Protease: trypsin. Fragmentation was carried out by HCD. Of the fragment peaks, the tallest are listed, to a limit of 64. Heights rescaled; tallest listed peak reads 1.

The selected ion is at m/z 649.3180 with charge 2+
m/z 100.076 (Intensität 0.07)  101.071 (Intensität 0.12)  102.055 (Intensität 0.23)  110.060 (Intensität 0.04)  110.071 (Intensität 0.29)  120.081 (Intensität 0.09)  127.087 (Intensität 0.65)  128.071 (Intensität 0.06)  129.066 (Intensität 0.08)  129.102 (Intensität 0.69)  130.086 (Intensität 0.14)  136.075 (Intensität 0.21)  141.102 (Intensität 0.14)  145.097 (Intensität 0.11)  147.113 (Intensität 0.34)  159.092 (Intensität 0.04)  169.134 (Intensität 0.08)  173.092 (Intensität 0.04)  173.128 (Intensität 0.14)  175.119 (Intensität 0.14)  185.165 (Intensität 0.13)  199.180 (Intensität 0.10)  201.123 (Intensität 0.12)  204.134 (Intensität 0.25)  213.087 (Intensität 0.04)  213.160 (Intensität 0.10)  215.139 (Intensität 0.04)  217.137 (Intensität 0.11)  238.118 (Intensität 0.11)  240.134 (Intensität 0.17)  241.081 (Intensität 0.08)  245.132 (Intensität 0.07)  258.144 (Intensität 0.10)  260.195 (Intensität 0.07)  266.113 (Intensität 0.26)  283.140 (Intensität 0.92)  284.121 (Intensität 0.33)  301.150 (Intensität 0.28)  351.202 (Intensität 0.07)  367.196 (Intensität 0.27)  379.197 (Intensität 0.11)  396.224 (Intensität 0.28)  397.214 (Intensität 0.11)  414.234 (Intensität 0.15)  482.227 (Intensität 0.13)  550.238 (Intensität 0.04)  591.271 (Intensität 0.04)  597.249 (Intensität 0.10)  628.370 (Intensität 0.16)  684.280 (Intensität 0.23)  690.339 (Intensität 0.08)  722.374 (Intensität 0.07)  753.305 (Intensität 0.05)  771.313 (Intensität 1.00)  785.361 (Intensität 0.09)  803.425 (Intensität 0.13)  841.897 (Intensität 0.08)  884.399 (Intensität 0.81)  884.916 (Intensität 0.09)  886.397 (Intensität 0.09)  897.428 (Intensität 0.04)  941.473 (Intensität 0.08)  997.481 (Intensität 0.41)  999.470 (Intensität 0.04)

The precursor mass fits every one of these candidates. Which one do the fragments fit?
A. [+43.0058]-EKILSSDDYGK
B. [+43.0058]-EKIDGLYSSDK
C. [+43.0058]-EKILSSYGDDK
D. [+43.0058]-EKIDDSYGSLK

A: [+43.0058]-EKILSSDDYGK. Matches (b and y ions) = 11 for A, 5 for B, 9 for C and 6 for D.

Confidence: almost certain
Peak annotations: immonium E (102.055) | y1-H2O (129.102) | y1-NH3 (130.086) | immonium Y (136.075) | y1 (147.113) | int(LS-CO) (173.128) | int(LS) (201.123) | y2 (204.134) | b2-H2O (283.140) | b2-NH3 (284.121) | b2 (301.150) | y3 (367.196) | b3-H2O (396.224) | b3 (414.234) | y4 (482.227) | y5 (597.249) | y6 (684.280) | y7-H2O (753.305) | y7 (771.313) | y8 (884.399) | y9 (997.481)